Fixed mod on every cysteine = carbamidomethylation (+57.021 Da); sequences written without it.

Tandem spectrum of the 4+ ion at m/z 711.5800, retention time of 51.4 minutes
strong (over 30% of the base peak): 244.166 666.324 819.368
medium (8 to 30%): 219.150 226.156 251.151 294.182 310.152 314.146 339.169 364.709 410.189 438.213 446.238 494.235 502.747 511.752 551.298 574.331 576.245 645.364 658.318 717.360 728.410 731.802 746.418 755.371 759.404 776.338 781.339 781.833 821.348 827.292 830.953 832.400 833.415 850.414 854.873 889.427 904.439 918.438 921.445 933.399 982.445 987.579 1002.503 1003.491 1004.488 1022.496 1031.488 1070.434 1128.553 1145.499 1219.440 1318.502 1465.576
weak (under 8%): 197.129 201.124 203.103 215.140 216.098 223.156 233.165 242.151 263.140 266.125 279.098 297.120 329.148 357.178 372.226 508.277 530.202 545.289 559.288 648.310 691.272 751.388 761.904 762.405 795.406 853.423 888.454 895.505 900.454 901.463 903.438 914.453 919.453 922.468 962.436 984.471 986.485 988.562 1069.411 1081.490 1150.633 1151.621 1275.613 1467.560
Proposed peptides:
  TAHQLDPSATLFVNDYHIEDGCDPK (prob. 99%)
Calculated mass: 2842.2868 Da
Bonds covered: 14 of 24
Observed mass: 2842.291 Da
Order taken from the database: T1-H3, P7-S8, N14-H17, I18-E19, G21-D23, P24-K25
Fragment matches: 226.156 [y2-H2O] | 244.166 [y2] | 310.152 [b3] | 329.148 [internal VND] | 357.178 [internal QLD] | 438.213 [b4] | 494.235 [internal HQLD] | 502.747 [b10-H2O(2+)] | 511.752 [b10(2+)] | 530.202 [internal NDYH] | 551.298 [b5] | 559.288 [b11-H2O(2+)] | 576.245 [y5] | 648.310 [b6-H2O] | 666.324 [b6] | 691.272 [y6] | 731.802 [y12(2+)] | 781.339 [y13(2+)] | 781.833 [y13(2+) 13C] | 832.400 [b8-H2O] | 850.414 [b8] | 854.873 [y14(2+)] | 903.438 [b9-H2O] | 921.445 [b9] | 933.399 [y8] | 1003.491 [b18-H2O(2+)] | 1004.488 [b10-H2O] | 1022.496 [b10]

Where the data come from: Conditions of this sample: organism: Arabidopsis thaliana; strain: Columbia; material: submerged culture medium; genotype: wild type; medium: B5 liquid medium with 1% sucrose; extract: Lys-C/trypsin digest. The peptides come from proteins digested with trypsin. The instrument in this experiment was Q Exactive; ions were fragmented by HCD.